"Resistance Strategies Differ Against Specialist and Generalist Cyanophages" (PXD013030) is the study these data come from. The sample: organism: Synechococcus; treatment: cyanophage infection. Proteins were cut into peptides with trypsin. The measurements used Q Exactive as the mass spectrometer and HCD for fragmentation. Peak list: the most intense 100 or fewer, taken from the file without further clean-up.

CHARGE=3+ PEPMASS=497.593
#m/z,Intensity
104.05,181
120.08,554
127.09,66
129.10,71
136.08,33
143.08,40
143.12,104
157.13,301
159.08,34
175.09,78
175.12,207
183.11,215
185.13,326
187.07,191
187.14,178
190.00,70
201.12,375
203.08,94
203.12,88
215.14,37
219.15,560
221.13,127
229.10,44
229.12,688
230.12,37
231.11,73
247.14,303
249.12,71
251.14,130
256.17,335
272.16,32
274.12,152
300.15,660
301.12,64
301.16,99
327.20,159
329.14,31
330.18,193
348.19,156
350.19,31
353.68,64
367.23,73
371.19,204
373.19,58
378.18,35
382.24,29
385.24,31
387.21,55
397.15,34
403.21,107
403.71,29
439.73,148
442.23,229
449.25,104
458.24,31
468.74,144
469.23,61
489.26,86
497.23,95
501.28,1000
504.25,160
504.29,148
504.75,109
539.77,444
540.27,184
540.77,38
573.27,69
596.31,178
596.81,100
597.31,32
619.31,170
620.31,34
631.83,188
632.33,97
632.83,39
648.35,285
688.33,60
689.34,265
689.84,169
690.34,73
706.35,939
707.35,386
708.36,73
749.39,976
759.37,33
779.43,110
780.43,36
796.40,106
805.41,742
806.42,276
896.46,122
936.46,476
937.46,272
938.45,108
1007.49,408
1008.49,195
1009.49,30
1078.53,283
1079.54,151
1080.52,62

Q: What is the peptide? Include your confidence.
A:
1. IDALAAMVSDSNKR (confidence 0.99)

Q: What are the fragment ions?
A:
- 175.12: y1
- 504.29: y4
- 619.31: y5
- 706.35: y6
- 353.68: y6^2
- 805.41: y7
- 403.21: y7^2
- 936.46: y8
- 468.74: y8^2
- 1007.49: y9
- 504.25: y9^2
- 1078.53: y10
- 539.77: y10^2
- 596.31: y11^2
- 631.83: y12^2
- 689.34: y13^2
- 229.12: b2
- 300.15: b3
- 688.33: y6-H2O
- 201.12: a2
- 143.08: internal AA
- 157.13: internal AL-CO
- 159.08: internal DA-CO
- 175.09: internal AM-CO
- 185.13: internal AL
- 187.07: internal DA
- 203.08: internal AM
- 256.17: internal ALA
- 274.12: internal AAM
- 327.20: internal ALAA
- 371.19: internal DALA
- 373.19: internal AAMV
- 104.05: imm M
- 230.12: b2 M+1
- 301.16: b3 M+1
- 403.71: y7^2 M+1
- 469.23: y8^2 M+1
- 504.75: y9^2 M+1
- 540.27: y10^2 M+1
- 540.77: y10^2 M+2
- 620.31: y5 M+1
- 632.33: y12^2 M+1
- 632.83: y12^2 M+2
- 689.84: y13^2 M+1
- 690.34: y13^2 M+2
- 707.35: y6 M+1
- 708.36: y6 M+2
- 806.42: y7 M+1
- 937.46: y8 M+1
- 1008.49: y9 M+1
- 1009.49: y9 M+2
- 1079.54: y10 M+1

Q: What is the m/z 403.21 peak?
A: What appears at m/z 403.21 is y7^2, namely the last 7 residues (VSDSNKR), charge 2+.

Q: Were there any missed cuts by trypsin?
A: Missed cleavages: 1; C-terminal to K13.